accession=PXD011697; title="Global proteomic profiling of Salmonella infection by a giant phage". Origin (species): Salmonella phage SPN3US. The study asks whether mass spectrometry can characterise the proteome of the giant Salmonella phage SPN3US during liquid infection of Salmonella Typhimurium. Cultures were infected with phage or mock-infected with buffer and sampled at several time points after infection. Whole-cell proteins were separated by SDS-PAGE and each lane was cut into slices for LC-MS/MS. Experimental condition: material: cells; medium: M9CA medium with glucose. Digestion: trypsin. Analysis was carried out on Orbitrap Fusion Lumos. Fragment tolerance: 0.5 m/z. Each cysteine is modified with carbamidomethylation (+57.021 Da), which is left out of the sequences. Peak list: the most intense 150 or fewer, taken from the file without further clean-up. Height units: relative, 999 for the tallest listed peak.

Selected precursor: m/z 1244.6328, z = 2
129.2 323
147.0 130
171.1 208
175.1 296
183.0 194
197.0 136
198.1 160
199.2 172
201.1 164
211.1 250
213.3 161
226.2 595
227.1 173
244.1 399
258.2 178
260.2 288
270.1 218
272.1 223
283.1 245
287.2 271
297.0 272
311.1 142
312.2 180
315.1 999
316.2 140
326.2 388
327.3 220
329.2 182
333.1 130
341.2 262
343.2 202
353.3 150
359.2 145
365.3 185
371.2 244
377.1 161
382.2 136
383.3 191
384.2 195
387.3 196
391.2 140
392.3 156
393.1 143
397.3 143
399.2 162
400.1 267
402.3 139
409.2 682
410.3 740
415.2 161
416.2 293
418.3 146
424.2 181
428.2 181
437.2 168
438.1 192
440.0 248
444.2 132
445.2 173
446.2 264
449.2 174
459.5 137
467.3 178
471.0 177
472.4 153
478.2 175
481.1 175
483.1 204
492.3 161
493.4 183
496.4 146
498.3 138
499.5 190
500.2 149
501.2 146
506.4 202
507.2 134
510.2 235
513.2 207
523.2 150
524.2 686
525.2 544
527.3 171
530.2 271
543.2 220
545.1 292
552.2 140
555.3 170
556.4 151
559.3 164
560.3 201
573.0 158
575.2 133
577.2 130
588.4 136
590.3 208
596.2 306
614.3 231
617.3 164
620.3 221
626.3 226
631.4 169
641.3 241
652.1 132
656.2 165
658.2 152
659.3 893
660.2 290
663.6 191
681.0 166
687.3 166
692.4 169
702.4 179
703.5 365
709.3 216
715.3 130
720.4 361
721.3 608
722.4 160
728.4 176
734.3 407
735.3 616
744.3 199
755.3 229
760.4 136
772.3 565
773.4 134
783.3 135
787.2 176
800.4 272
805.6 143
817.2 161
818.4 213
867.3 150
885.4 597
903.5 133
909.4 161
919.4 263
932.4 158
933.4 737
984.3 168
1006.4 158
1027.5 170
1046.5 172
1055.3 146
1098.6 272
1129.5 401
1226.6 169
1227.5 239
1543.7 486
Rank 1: GSVAIDDEGTPGQYNVLIENGVLK [99%]
Mods: none
Elemental formula: C108H174N28O39
Monoisotopic mass: 2487.2493 Da
Share of listed intensity explained: 21%
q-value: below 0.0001
Precursor neutral mass: 2487.251 Da
Order not shown by the fragments: G1-V3, G9-T10, P11-Q13, N15-V16
Marked peaks: [(147.0, "y1"), (244.1, "b3"), (260.2, "y2"), (297.0, "b4-18"), (315.1, "b4"), (341.2, "y3-18"), (359.2, "y3"), (416.2, "y4"), (428.2, "b5"), (530.2, "y5"), (543.2, "b6"), (658.2, "b7"), (659.3, "y6"), (660.2, "y6 M+1"), (755.3, "y7-17"), (772.3, "y7"), (773.4, "y7 M+1"), (787.2, "b8"), (885.4, "y8"), (1098.6, "y10"), (1227.5, "b13"), (1543.7, "y14")]